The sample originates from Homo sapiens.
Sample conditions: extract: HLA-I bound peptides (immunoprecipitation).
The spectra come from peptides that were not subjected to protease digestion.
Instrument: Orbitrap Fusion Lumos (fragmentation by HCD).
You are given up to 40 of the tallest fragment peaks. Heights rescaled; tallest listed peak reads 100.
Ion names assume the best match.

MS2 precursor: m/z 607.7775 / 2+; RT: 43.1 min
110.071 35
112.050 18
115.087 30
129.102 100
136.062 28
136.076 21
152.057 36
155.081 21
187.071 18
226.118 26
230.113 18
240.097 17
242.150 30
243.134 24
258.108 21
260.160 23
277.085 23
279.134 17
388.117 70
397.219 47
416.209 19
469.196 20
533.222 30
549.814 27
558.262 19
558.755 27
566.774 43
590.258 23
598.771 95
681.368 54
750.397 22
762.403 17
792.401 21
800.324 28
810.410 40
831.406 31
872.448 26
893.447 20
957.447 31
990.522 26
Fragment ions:
immonium H	110.071
internal EG	187.071
a2	230.113
b2-H2O	240.097
y2-H2O	242.150
y2-NH3	243.134
b2	258.108
y2	260.160
internal EM(ox)	277.085
b3-NH3	388.117
y3	397.219
b8-H2O^2+	469.196
b9-H2O^2+	533.222
precursor-H2O^2+	598.771
y6	681.368
y7-H2O	792.401
b7-H2O	800.324
y7	810.410
y8-CH4SO	893.447
y8	957.447
Best candidate: QEM(ox)EGNLHQL
Estimated confidence: high, 99%
Backbone bonds with an ion: 5 of 9
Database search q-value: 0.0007
Protein: Prickle-like protein 2 (PRICKLE2, Q7Z3G6)
Position in protein: 615-624
Stretches of unproven order: Q1-E2, G5-L7, Q9-L10